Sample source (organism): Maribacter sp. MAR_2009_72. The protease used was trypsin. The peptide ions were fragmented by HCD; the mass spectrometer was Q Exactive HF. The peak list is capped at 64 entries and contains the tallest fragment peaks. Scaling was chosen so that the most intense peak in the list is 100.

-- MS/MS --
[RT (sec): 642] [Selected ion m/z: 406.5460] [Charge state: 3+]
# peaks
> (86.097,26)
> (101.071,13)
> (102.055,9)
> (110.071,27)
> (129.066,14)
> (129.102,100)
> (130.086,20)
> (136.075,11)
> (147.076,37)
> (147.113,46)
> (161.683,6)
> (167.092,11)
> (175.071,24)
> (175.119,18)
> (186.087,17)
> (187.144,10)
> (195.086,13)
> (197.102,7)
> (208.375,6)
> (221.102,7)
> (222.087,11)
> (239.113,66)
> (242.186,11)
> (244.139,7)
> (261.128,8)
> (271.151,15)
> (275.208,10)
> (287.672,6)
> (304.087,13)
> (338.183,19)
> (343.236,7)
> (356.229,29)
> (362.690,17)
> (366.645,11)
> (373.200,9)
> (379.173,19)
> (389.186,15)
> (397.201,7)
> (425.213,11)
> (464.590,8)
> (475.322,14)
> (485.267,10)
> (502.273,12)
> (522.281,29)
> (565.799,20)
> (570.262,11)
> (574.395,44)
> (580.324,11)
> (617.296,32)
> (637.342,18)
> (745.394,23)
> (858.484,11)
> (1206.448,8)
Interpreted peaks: 175.119 -> y1, 502.273 -> y4, 617.296 -> y5, 745.394 -> y6, 373.200 -> y6^2, 858.484 -> y7, 522.281 -> y9^2, 565.799 -> y10^2, 175.071 -> b2, 271.151 -> y2-18, 147.076 -> a2, 86.097 -> Imm-L/I, 101.071 -> Imm-Q
Peptide: SSGQIKDVNNR (confidence 99%)
Modified residues: none; Formula: C48H84N18O19; Monoisotopic mass: 1216.6160 Da; Precursor mass error: +0.1 ppm; Backbone bonds with an ion: 7 of 10; Observed mass: 1216.616 Da; Order not fixed by the main ion series: G3-Q4, V8-N10